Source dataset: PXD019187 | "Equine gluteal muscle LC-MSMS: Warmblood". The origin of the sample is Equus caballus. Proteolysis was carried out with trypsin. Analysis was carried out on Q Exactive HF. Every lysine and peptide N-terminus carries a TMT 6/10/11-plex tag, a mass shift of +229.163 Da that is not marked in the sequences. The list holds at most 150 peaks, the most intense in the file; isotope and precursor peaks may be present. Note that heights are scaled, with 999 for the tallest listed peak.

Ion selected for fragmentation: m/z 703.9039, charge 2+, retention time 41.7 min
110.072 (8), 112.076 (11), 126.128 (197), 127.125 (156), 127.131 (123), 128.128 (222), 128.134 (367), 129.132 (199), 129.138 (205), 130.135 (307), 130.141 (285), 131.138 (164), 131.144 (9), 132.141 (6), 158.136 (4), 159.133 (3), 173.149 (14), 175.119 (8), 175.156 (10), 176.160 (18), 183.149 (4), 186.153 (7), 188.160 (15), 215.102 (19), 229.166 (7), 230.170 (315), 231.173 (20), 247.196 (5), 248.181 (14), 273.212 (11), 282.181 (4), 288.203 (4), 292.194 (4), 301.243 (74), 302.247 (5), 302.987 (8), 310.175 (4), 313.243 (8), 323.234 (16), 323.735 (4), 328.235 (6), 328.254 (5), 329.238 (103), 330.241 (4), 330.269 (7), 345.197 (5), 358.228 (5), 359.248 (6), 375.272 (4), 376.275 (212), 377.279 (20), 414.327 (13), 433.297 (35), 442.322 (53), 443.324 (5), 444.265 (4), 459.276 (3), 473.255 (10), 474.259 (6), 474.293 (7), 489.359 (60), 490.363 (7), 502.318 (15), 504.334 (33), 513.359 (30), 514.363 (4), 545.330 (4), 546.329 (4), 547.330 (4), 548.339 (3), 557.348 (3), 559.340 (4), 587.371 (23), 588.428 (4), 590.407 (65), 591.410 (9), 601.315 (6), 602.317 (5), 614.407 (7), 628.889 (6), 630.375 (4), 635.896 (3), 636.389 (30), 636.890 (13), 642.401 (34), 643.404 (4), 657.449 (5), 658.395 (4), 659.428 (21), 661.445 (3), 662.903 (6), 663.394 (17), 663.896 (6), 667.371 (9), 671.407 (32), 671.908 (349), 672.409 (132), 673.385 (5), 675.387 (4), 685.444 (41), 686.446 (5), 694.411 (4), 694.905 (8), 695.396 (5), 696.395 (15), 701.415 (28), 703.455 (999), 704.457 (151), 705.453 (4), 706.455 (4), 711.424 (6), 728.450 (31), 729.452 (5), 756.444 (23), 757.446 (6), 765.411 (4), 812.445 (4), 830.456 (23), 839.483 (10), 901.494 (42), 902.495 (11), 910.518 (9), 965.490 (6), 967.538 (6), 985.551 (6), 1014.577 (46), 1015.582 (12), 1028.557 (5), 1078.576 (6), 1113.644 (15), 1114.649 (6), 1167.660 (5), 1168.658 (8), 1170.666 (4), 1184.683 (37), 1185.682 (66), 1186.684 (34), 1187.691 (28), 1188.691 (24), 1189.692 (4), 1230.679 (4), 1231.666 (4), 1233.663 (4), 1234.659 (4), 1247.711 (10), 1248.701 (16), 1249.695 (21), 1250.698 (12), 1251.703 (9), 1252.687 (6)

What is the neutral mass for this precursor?
(m/z − 1.00728) × 2 = 1405.793 Da.

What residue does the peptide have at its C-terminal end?
Residue: lysine (K).

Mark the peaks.
376.275 [y1 +K] | 433.297 [y2 +G] | 504.334 [y3 +A] | 765.411 [y5 +NM(+15.99)] | 965.490 [y7 +AE] | 1078.576 [y8 +I] | 329.238 [b1 +V] | 442.322 [b2 +I] | 513.359 [b3 +A] | 642.401 [b4 +E] | 756.444 [b5 +N] | 359.248 [y1-NH3] | 587.371 [y4-CH4SO] | 701.415 [y5-CH4SO] | 830.456 [y6-CH4SO] | 901.494 [y7-CH4SO] | 1014.577 [y8-CH4SO] | 839.483 [b6-CH4SO] | 910.518 [b7-CH4SO] | 967.538 [b8-CH4SO] | 301.243 [a1] | 414.327 [a2] | 614.407 [a4] | 728.450 [a5] | 671.908 [p-CH4SO²⁺] | 694.905 [p-H2O²⁺] | 695.396 [p-NH3²⁺] | 230.170 [whole tag] | 126.128 [tag reporter] | 127.125 [tag reporter] | 127.131 [tag reporter] | 128.128 [tag reporter] | 128.134 [tag reporter] | 129.132 [tag reporter] | 129.138 [tag reporter] | 130.135 [tag reporter] | 130.141 [tag reporter] | 131.138 [tag reporter] | 131.144 [tag reporter] | 132.141 [tag reporter+i] | 231.173 [whole tag+i] | 302.247 [a1+i] | 330.241 [b1+i] | 377.279 [y1+i] | 443.324 [b2+i] | 514.363 [b3+i] | 643.404 [b4+i] | 672.409 [p-CH4SO²⁺+i] | 729.452 [a5+i] | 757.446 [b5+i] | 902.495 [y7-CH4SO+i] | 1015.582 [y8-CH4SO+i]

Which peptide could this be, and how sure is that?
VIAENM(+15.99)AGK
Assignment confidence: 99%

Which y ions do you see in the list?
y1, y2, y3, y5, y7 and y8.

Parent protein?
Titin (TTN, A0A5F5PKC5), residues 22223 to 22231.

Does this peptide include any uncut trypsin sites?
Missed sites: 0.

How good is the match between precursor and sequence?
The error is -5.1 ppm relative to the theoretical m/z of 703.9075.